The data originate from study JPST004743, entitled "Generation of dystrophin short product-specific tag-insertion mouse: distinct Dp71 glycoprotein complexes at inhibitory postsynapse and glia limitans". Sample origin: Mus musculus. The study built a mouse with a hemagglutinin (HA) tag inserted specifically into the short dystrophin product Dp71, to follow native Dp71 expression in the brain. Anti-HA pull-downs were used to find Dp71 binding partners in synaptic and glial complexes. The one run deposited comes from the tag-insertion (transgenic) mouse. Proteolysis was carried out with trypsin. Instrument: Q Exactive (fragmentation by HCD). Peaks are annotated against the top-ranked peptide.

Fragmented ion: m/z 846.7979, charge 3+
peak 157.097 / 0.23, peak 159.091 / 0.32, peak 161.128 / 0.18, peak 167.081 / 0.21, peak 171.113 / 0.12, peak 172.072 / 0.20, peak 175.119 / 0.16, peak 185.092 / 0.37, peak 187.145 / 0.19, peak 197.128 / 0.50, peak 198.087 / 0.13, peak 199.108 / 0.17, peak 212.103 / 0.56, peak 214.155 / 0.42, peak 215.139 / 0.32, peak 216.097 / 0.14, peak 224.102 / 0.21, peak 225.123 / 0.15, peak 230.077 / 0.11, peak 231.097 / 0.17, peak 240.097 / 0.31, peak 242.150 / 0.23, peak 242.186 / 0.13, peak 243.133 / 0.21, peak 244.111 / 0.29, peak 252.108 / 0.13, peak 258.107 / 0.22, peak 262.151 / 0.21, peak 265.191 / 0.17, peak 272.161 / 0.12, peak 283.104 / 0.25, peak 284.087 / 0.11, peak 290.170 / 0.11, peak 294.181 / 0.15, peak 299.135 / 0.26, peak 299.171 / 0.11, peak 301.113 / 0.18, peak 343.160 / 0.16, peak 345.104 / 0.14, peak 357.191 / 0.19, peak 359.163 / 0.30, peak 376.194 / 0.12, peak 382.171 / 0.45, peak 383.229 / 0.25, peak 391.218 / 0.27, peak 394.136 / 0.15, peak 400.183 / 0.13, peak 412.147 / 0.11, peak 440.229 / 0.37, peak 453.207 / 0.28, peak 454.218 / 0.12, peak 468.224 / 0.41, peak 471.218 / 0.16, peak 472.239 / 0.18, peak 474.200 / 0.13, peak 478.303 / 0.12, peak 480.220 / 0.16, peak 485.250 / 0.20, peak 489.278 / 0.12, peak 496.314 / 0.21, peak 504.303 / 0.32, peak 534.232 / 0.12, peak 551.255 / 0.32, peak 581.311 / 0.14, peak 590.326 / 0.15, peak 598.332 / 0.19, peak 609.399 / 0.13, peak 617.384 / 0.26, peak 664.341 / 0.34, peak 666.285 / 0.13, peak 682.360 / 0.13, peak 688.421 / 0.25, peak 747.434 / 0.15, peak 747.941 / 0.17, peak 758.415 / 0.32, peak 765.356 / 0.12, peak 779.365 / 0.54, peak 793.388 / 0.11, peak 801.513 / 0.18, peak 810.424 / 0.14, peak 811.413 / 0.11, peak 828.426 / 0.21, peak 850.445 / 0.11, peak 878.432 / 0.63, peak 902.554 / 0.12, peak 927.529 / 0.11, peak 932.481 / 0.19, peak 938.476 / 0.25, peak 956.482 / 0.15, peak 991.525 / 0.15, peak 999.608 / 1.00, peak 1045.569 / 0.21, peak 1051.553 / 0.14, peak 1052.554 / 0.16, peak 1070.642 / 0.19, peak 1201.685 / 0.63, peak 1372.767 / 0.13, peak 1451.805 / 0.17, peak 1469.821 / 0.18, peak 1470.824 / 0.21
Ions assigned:
290.170	y2 +E[Methyl]K
391.218	y3 +T
504.303	y4 +L
617.384	y5 +L
688.421	y6 +A
801.513	y7 +L
902.554	y8 +T
999.608	y9 +P
1070.642	y10 +A
1372.767	y14
1469.821	y15 +P
242.150	b2 +QI
299.171	b3 +G
485.250	b4 +W
598.332	b5 +L
828.426	b7 +TE
956.482	b8 +Q
272.161	y2-H2O
1451.805	y15-H2O
225.123	b2-NH3
468.224	b4-NH3
581.311	b5-NH3
682.360	b6-NH3
938.476	b8-H2O
1051.553	b9-H2O
214.155	a2
198.087	GGT-H2O internal
216.097	GGT internal
299.135	PSGG internal
357.191	IGW internal
383.229	APTL internal
400.183	PSGGT internal
471.218	PSGGTA internal
472.239	LTEQ internal
496.314	PTLAL internal
609.399	PTLALL internal
159.091	Imm-W
1052.554	b9-H2O isotope
1470.824	y15 isotope
Likeliest peptide: QIGWLTEQLPSGGTAPTLALLTE[Methyl]K - 0.55; alternatively QIGWLTEQLPSGGTAPTLALLTEK[Methyl] - 0.35
The site of the modification is ambiguous.
Protein match: Alpha-1-syntrophin (Snta1, Q61234)
Species: Mus musculus
Observed mass: 2537.372 Da